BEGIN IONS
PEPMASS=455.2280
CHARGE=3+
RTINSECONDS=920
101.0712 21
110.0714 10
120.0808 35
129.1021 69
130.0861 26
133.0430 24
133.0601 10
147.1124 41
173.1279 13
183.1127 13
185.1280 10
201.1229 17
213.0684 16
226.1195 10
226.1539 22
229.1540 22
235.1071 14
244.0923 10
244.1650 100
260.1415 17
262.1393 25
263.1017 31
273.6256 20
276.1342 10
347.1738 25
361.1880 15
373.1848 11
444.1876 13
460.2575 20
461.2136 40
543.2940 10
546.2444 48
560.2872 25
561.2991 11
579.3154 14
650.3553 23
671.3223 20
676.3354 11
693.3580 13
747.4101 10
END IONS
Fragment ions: 101.0712 immonium Q; 129.1021 y1-H2O; 130.0861 y1-NH3; 147.1124 y1; 173.1279 internal TV-CO; 183.1127 internal TV-H2O; 201.1229 internal TV; 226.1539 y2-H2O; 244.0923 internal DQ; 244.1650 y2; 260.1415 b2; 347.1738 y3; 361.1880 b3; 444.1876 y4-NH3; 460.2575 b4; 461.2136 y4; 543.2940 b5-H2O; 560.2872 y5; 561.2991 b5; 671.3223 y6-NH3; 676.3354 b6
Sequence: KMTVTDQVNCPK, 0.99
Modifications: none
Molecular formula: C56H98N16O19S2
Theoretical neutral mass: 1362.6636 Da
Error: -1.0 ppm
Explained intensity: 60%
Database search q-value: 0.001
Protein: Apolipoprotein D (APOD, P05090)
Protein positions: 176-187
Organism: Homo sapiens
Observed mass: 1362.662 Da
Order not fixed by the main ion series: K1-M2

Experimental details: Taxon: Homo sapiens. Proteolysis: trypsin. Tandem mass spectra were obtained on Q Exactive by means of HCD fragmentation.